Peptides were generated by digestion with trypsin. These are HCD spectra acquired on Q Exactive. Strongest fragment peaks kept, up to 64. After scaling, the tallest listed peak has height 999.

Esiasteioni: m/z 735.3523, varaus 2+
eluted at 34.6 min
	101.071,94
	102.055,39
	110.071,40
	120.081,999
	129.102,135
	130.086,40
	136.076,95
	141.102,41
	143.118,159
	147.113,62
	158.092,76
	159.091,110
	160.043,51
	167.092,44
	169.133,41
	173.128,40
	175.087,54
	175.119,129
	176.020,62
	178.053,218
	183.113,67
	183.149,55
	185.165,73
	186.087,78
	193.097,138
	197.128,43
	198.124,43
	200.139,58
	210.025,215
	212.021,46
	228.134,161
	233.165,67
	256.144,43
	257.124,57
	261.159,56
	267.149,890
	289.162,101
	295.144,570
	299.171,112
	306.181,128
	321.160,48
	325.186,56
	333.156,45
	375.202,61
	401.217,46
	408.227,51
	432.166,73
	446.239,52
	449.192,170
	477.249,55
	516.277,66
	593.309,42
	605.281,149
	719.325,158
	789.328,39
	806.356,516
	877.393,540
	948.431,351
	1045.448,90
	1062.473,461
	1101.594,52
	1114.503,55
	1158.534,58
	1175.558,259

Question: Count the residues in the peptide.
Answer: 14 amino acid residues.

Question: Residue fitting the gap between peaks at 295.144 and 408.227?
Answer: Peak-to-peak difference 113.083; matches leucine or isoleucine (L/I), residue mass 113.084.

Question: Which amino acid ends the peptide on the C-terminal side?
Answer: Arginine (R).

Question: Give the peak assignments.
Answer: 175.119 (y(1)); 289.162 (y(3)); 449.192 (y(4)); 605.281 (y(6)); 719.325 (y(7)); 806.356 (y(8)); 877.393 (y(9)); 948.431 (y(10)); 1062.473 (y(11)); 1175.558 (y(12)); 295.144 (b(2)); 408.227 (b(3)); 593.309 (b(5)); 158.092 (y(1)-NH3); 432.166 (y(4)-NH3); 789.328 (y(8)-NH3); 1045.448 (y(11)-NH3); 1158.534 (y(12)-NH3); 267.149 (a(2)); 186.087 (int(NA)); 200.139 (int(LN-CO)); 228.134 (int(LN)); 233.165 (int(FL-CO)); 257.124 (int(NAA)); 261.159 (int(FL)); 299.171 (int(LNA)); 375.202 (int(FLN)); 446.239 (int(FLNA)); 120.081 (imm(F))

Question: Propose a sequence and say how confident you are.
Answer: FFLNAASNGVC(cam)GGR (very high)

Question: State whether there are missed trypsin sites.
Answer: No, none.

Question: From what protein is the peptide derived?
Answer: CUB domain-containing protein (BOX15_Mlig002479g2, A0A267DXC9), residues 35 to 48 (other genes whose proteins hold it: 1).

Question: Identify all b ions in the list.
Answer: b2, b3 and b5.